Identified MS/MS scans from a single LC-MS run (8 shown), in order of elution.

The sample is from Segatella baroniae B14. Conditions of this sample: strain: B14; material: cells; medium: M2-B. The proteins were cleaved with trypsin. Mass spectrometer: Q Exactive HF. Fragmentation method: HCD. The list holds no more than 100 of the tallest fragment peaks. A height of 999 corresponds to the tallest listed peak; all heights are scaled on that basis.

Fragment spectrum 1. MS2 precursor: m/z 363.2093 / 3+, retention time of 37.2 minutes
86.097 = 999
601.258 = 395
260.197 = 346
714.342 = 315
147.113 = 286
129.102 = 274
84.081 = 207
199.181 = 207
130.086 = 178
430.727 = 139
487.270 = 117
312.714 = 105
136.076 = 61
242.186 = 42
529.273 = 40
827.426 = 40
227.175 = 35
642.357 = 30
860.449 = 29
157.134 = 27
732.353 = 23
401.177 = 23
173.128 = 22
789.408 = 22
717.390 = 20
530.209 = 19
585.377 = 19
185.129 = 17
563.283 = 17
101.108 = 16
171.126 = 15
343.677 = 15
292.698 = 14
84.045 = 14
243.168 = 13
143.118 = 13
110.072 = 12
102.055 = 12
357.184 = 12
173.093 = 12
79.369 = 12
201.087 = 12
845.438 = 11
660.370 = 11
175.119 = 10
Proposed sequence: LLAEREDLK isolated at M+1, good
Bond coverage: 6 of 8
Marked peaks:
86.097: immonium L/I
260.197: y2
147.113: y1
129.102: y1-H2O
84.081: immonium K-NH3
199.181: a2
130.086: y1-NH3
430.727: y7++
487.270: y8++
242.186: y2-H2O
827.426: b7
227.175: b2
642.357: y5-H2O
860.449: y7
157.134: int LA-CO
401.177: int RED
789.408: y6
185.129: int LA
101.108: immonium K
84.045: immonium E-H2O
243.168: y2-NH3
102.055: immonium E
173.093: int AE-CO
201.087: int AE
660.370: y5

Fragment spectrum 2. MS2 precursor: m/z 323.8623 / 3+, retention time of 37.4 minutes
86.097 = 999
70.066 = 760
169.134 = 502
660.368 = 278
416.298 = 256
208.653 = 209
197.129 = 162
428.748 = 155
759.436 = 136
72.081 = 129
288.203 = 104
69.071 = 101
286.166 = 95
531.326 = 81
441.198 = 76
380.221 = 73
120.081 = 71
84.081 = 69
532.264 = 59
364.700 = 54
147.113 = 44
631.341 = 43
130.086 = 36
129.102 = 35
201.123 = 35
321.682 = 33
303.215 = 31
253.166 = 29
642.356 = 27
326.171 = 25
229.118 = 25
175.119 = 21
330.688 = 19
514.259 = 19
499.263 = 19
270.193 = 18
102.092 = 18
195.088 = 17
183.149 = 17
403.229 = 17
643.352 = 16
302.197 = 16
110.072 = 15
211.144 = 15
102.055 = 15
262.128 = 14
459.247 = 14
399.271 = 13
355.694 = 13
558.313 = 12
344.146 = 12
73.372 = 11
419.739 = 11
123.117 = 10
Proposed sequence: IPVEDLRK, firm
Bond coverage: 7 of 7
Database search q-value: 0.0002
Protein match: Acyl carrier protein (acpP, D8DVZ7)
Location: 57-64
Taxon: Segatella baroniae
Marked peaks:
86.097: immonium L/I
70.066: immonium P
169.134: int PV-CO
660.368: y5
416.298: y3
208.653: y3++
197.129: int PV
428.748: y7++
759.436: y6
72.081: immonium V
286.166: y7+++
531.326: y4
441.198: int PVED
380.221: y6++
84.081: immonium K-NH3
147.113: y1
130.086: y1-NH3
129.102: y1-H2O
201.123: int VE-CO
321.682: y5-H2O++
303.215: y2
642.356: y5-H2O
326.171: int PVE
229.118: int VE
330.688: y5++
514.259: int EDLR
270.193: int LR
183.149: a2
403.229: b7-H2O++
211.144: b2
102.055: immonium E
399.271: y3-NH3
344.146: int VED
419.739: y7-H2O++

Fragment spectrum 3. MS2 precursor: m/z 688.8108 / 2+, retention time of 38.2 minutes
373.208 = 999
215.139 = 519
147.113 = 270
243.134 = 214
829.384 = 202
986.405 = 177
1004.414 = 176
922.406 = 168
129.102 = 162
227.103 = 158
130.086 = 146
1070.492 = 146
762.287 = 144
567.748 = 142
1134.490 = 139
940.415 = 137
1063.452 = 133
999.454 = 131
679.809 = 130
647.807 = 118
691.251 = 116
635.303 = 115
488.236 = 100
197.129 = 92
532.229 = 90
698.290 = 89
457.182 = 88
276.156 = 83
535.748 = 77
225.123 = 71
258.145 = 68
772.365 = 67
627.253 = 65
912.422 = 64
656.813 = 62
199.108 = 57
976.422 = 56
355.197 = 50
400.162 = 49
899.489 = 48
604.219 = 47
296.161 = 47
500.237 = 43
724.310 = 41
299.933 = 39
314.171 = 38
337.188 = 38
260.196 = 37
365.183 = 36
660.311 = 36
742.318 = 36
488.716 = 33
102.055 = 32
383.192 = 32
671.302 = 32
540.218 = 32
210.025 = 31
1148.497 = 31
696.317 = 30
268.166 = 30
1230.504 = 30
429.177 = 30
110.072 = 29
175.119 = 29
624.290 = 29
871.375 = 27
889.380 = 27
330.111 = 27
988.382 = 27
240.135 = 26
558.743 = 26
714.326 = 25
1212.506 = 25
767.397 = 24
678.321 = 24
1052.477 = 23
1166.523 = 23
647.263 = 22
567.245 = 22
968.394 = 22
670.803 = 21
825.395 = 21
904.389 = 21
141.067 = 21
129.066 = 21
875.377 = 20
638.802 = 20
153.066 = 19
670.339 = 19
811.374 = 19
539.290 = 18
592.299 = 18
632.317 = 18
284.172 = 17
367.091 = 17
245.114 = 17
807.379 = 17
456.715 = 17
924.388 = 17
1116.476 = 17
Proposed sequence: ELASM[+15.9949]GHFDPEK, firm
Bond coverage: 11 of 11
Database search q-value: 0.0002
Protein match: Putative outer membrane protein (PBR_0535, D8DZS0)
Location: 410-421
Taxon: Segatella baroniae
Marked peaks:
373.208: y3
215.139: a2
147.113: y1
243.134: b2
829.384: y7
986.405: b9-H2O
1004.414: b9
129.102: y1-H2O
227.103: int PE
130.086: y1-NH3
1070.492: y10-CH4SO
567.748: y10++
1134.490: y10
940.415: b9-CH4SO
1063.452: y9
999.454: y9-CH4SO
679.809: prec-H2O++
635.303: y5
488.236: y4
532.229: y9++
457.182: int GHFD
276.156: y2
535.748: y10-CH4SO++
225.123: b2-H2O
258.145: y2-H2O
772.365: y6
912.422: y8-CH4SO
656.813: prec-CH4SO++
199.108: int PE-CO
976.422: y8
355.197: y3-H2O
400.162: int HFD
296.161: b3-H2O
724.310: b7-H2O
314.171: b3
742.318: b7
488.716: y8++
102.055: a1
383.192: b4-H2O
1230.504: b11
110.072: immonium H
624.290: y11++
871.375: b8-H2O
889.380: b8
558.743: y10-H2O++
714.326: a7
1212.506: b11-H2O
678.321: b7-CH4SO
811.374: y7-H2O
456.715: y8-CH4SO++
1116.476: y10-H2O

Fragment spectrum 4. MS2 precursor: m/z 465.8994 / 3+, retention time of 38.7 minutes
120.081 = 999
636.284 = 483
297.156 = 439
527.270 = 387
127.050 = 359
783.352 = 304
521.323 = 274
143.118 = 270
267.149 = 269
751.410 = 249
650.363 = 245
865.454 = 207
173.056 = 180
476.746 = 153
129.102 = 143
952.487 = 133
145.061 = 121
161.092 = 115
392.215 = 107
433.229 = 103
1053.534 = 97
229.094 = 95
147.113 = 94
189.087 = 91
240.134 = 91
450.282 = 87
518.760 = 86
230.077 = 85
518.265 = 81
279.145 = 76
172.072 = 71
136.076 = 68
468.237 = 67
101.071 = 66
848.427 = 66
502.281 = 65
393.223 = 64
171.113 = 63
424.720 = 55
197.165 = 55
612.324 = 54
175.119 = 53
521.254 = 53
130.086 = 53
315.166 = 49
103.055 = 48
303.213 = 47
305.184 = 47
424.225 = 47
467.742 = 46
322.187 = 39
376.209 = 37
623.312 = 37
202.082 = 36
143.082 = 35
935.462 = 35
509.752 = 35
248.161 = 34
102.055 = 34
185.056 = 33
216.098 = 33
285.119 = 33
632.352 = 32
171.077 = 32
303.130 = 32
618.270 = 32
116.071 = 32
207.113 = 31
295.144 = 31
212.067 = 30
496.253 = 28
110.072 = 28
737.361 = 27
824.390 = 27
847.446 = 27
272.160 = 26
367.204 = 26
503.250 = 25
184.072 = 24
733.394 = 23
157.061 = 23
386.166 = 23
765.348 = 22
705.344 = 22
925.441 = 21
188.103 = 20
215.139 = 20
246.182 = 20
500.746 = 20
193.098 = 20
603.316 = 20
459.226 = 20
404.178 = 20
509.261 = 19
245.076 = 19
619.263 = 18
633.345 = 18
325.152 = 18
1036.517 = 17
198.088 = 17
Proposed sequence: GDGITSNTEAFRK, firm
Bond coverage: 11 of 12
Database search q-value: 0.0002
Protein match: Exo-poly-alpha-D-galacturonosidase (PBR_0309, D8E084)
Location: 56-68
Taxon: Segatella baroniae
Marked peaks:
120.081: immonium F
527.270: y9++
521.323: y4
143.118: int GI-CO
751.410: y6
650.363: y5
865.454: y7
173.056: b2
476.746: y8++
129.102: y1-H2O
952.487: y8
145.061: a2
161.092: int TS-CO
433.229: y7++
1053.534: y9
147.113: y1
189.087: int TS
450.282: y3
518.760: y9-NH3++
230.077: b3
518.265: y9-H2O++
468.237: y8-NH3++
848.427: y7-NH3
171.113: int GI
424.720: y7-NH3++
612.324: y11++
130.086: y1-NH3
303.213: y2
424.225: y7-H2O++
467.742: y8-H2O++
376.209: y6++
202.082: a3
935.462: y8-NH3
102.055: immonium E
216.098: int NT
285.119: int TSN-H2O
632.352: y5-H2O
171.077: int TS-H2O
303.130: int TSN
212.067: b3-H2O
847.446: y7-H2O
272.160: int GIT
367.204: y6-H2O++
733.394: y6-H2O
188.103: int NT-CO
215.139: int IT
603.316: y11-H2O++
404.178: int TSNT
325.152: b4-H2O
198.088: int NT-H2O
Probable co-eluting peptide: FFDESGTK/2 at m/z 465.71, with y2 248.161, b2 295.144, y3 305.184, y4 392.215, y5 521.254, y6 636.284, y7 783.352

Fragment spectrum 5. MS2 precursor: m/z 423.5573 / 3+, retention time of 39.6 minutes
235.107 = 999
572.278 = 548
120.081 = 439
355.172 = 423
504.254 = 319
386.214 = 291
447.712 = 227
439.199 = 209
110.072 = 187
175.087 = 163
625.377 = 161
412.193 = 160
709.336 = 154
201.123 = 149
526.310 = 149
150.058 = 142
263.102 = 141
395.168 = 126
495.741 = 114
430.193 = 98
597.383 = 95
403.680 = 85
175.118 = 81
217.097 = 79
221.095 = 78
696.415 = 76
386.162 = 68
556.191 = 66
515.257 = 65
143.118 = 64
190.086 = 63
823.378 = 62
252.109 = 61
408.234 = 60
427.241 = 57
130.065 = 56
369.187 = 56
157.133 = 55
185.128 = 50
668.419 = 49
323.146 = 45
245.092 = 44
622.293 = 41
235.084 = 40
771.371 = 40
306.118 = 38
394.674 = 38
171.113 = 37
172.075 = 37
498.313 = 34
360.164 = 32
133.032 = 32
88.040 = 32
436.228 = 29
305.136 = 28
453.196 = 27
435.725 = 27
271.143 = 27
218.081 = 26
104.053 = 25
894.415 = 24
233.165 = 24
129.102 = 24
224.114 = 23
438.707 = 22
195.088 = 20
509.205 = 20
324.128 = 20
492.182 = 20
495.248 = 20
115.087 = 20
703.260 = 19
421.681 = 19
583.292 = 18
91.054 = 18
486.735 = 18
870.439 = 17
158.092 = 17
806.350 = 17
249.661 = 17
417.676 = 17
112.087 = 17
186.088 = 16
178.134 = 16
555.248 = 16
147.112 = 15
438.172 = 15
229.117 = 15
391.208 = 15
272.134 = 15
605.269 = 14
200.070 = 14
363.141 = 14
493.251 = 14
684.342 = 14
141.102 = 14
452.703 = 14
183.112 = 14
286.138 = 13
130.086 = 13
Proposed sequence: DLGIVSTHNANK, good
Bond coverage: 7 of 11
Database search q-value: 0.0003
Protein match: Uncharacterized protein (PBR_1377, D8DSX5)
Location: 194-205
Taxon: Segatella baroniae
Marked peaks:
110.072: immonium H
201.123: a2
771.371: y7
88.040: a1
436.228: y8++ iso1
435.725: y8++
129.102: y1-H2O
583.292: y5
870.439: y8
147.112: y1
229.117: b2
684.342: y6
286.138: b3
130.086: y1-NH3
Probable co-eluting peptide: DFLANHGEPNR/3 at m/z 423.87, with y1 175.118, b2 263.102, y3 386.214, y4 515.257, y5 572.278, y6 709.336, y7 823.378, y8 894.415

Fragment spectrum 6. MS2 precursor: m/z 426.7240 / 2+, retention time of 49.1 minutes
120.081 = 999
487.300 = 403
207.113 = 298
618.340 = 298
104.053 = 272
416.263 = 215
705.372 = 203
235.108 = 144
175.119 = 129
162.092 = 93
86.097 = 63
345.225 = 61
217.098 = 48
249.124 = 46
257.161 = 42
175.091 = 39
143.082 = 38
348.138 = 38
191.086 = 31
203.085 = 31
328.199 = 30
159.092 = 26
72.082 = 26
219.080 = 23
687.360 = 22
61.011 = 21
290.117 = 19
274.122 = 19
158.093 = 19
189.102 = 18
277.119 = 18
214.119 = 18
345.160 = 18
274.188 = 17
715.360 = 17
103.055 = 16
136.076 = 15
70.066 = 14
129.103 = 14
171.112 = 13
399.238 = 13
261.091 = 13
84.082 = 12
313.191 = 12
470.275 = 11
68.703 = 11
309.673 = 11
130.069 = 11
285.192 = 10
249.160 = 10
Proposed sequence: FSMAAAVR, firm
Bond coverage: 7 of 7
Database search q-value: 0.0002
Protein match: Uncharacterized protein (PBR_0479, D8DZY2)
Location: 154-161
Taxon: Segatella baroniae
Marked peaks:
120.081: immonium F
487.300: y5
207.113: a2
618.340: y6
104.053: immonium M
416.263: y4
705.372: y7
235.108: b2
175.119: y1
345.225: y3
217.098: b2-H2O
257.161: y2-NH3
175.091: int MA-CO
143.082: int AA
348.138: b3-H2O
191.086: int SM-CO
203.085: int MA
328.199: y3-NH3
72.082: immonium V
219.080: int SM
687.360: y7-H2O
290.117: int SMA
274.122: int MAA
158.093: y1-NH3
214.119: int AAA
345.160: int MAAA
274.188: y2
171.112: int AV
399.238: y4-NH3
470.275: y5-NH3
309.673: y6++

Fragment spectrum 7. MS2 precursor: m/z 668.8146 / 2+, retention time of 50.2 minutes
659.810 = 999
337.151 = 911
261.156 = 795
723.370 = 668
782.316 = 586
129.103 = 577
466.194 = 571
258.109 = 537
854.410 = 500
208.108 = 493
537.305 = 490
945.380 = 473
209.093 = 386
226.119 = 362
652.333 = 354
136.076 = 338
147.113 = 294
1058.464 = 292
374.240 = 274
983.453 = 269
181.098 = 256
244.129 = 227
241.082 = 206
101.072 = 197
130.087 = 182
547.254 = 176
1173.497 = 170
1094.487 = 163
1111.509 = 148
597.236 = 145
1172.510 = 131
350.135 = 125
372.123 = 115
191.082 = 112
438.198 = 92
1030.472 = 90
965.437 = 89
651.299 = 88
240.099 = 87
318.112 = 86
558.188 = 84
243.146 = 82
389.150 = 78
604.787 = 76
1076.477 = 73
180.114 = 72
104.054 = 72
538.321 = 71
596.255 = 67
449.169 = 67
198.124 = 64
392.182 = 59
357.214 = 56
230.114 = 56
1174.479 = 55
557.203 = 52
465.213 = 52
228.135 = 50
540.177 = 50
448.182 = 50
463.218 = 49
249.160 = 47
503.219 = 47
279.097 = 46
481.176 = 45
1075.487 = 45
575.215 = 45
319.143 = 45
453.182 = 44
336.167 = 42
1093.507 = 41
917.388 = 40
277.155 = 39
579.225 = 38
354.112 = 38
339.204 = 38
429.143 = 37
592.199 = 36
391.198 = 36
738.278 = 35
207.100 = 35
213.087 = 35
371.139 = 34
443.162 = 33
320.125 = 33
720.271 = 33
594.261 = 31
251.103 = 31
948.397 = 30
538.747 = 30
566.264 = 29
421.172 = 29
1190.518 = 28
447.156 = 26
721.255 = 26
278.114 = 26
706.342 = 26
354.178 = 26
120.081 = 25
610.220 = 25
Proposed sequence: QPQEMADYLNK, firm
Bond coverage: 10 of 10
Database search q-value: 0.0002
Protein match: Acetate kinase (ackA, D8DU70)
Location: 260-270
Taxon: Segatella baroniae
Marked peaks:
659.810: prec-H2O++
337.151: b3-NH3
261.156: y2
723.370: y6
782.316: b7-H2O
129.103: y1-H2O
466.194: b4-NH3
258.109: int QE
854.410: y7
208.108: b2-H2O
537.305: y4
945.380: b8-H2O
209.093: b2-NH3
226.119: b2
652.333: y5
136.076: immonium Y
147.113: y1
1058.464: b9-H2O
374.240: y3
983.453: y8
244.129: y2-NH3
101.072: a1
130.087: y1-NH3
547.254: y9-H2O++
1173.497: b10-NH3
1094.487: y9-NH3
1111.509: y9
597.236: b5-NH3
1172.510: b10-H2O
350.135: int ADY
965.437: y8-H2O
240.099: int QE-H2O
318.112: int MAD
243.146: y2-H2O
389.150: int QEM
604.787: y10++
1076.477: b9
104.054: immonium M
596.255: b5-H2O
198.124: a2
392.182: int DYL
357.214: y3-NH3
230.114: int QE-CO
465.213: b4-H2O
228.135: int LN
463.218: int ADYL
249.160: int YL-CO
279.097: int DY
481.176: int MADY
336.167: b3-H2O
1093.507: y9-H2O
277.155: int YL
391.198: int YLN
371.139: int QEM-H2O
251.103: int DY-CO
1190.518: b10
447.156: int EMAD
706.342: y6-NH3
354.178: b3

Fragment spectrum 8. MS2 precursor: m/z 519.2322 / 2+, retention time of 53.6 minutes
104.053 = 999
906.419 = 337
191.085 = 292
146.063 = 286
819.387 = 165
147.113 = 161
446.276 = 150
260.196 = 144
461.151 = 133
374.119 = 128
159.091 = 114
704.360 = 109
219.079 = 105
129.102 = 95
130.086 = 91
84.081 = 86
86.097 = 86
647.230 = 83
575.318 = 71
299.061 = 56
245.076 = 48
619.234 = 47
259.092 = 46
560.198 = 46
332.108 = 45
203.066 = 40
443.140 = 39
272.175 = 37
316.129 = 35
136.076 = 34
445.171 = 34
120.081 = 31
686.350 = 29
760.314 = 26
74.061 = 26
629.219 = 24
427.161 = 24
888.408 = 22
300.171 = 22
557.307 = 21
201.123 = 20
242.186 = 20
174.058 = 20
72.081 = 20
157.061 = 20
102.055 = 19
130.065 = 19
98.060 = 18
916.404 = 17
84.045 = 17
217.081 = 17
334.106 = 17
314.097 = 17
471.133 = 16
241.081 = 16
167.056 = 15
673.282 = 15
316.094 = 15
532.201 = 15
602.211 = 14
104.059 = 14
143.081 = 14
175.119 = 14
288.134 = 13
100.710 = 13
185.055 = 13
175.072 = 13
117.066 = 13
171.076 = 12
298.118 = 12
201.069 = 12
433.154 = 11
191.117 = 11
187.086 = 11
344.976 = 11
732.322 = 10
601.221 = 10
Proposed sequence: MSDEEWLK, firm
Bond coverage: 7 of 7
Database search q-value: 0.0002
Protein match: Outer membrane protein (PBR_0606, D8DZK0)
Location: 597-604
Taxon: Segatella baroniae
Marked peaks:
104.053: immonium M
906.419: y7
191.085: a2
819.387: y6
147.113: y1
446.276: y3
260.196: y2
461.151: int SDEE
374.119: int DEE
159.091: immonium W
704.360: y5
219.079: b2
129.102: y1-H2O
130.086: y1-NH3
84.081: immonium K-NH3
86.097: immonium L/I
575.318: y4
245.076: int DE
259.092: int EE
560.198: int DEEW
332.108: int SDE
203.066: int SD
272.175: int WL-CO
316.129: int EW
445.171: int EEW
686.350: y5-H2O
427.161: int EEW-H2O
888.408: y7-H2O
300.171: int WL
557.307: y4-H2O
242.186: y2-H2O
102.055: immonium E
84.045: immonium E-H2O
217.081: int DE-CO
334.106: b3
314.097: int SDE-H2O
241.081: int EE-H2O
316.094: b3-H2O
288.134: int EW-CO
185.055: int SD-H2O
175.072: int SD-CO
298.118: int EW-H2O
201.069: b2-H2O